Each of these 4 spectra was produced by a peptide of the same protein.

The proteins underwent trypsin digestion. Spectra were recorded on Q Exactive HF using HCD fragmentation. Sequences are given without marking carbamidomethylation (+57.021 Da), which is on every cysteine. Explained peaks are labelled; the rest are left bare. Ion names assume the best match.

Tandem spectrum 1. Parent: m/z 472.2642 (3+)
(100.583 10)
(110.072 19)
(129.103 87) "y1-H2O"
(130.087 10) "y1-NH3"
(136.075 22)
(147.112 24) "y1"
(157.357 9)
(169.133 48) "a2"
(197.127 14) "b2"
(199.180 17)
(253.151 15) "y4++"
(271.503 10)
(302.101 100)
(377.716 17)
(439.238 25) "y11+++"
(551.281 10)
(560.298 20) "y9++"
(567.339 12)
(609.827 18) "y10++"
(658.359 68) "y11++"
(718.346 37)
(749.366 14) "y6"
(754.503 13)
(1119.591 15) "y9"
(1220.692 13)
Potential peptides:
* VPVKEIEDTKEK, probability 99%

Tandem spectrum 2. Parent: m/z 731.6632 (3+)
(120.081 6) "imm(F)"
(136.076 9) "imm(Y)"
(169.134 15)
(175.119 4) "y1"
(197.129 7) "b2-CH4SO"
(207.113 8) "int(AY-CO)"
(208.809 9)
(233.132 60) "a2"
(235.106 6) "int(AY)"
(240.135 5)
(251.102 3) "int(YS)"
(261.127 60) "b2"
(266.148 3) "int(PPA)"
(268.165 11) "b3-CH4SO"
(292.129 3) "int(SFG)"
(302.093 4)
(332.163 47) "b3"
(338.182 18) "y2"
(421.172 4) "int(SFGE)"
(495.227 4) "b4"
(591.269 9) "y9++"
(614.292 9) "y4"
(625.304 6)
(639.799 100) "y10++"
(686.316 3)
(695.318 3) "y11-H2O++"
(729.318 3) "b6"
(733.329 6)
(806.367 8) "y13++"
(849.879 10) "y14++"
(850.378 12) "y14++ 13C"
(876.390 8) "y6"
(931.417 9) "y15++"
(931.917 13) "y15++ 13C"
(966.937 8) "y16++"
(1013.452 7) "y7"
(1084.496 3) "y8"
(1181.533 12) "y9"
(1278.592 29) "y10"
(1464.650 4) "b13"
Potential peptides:
* M[Oxidation]LAYSFGEPPAHFDFEYR, probability 99%

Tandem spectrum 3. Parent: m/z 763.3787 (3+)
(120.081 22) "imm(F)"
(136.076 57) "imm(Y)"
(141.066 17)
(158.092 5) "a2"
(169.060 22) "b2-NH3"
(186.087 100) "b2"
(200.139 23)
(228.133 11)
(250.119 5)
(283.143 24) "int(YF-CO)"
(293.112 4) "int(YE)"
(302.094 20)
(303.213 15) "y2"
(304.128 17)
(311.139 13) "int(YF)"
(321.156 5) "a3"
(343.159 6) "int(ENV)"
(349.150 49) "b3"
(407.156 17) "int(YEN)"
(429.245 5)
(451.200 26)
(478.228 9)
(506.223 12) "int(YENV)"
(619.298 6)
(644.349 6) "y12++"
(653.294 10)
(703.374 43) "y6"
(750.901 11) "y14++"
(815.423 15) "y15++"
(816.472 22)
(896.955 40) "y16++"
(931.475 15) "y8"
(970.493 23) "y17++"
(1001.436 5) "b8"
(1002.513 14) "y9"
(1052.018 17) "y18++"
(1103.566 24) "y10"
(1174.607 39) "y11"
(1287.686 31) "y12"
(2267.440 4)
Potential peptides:
* ANYFYENVIATADLPTSDRK, probability 99%

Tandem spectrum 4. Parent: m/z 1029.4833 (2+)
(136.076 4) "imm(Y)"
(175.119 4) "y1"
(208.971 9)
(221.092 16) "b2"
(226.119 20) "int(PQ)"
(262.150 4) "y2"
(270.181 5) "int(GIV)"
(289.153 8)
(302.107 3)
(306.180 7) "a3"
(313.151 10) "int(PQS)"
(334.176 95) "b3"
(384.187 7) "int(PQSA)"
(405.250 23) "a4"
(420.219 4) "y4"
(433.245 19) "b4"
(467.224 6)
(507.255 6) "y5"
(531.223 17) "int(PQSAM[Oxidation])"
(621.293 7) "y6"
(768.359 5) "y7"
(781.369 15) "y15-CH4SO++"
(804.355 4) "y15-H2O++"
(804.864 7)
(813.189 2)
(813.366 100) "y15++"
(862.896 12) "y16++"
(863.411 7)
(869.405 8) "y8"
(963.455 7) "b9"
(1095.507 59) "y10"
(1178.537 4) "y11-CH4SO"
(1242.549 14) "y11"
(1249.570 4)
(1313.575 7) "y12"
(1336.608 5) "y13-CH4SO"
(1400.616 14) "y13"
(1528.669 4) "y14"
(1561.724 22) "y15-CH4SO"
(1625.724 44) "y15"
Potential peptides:
* YGIVPQSAM[Oxidation]PETFNSSASR, probability 99%

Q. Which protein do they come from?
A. Aminopeptidase (BSQ49_02740, A0A3S6QNL7, Liquorilactobacillus hordei).

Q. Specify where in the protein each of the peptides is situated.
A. ANYFYENVIATADLPTSDRK (109-128), YGIVPQSAMPETFNSSASR (153-171), VPVKEIEDTKEK (196-207), MLAYSFGEPPAHFDFEYR (215-232).

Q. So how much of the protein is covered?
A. 69 of 444 residues (16%).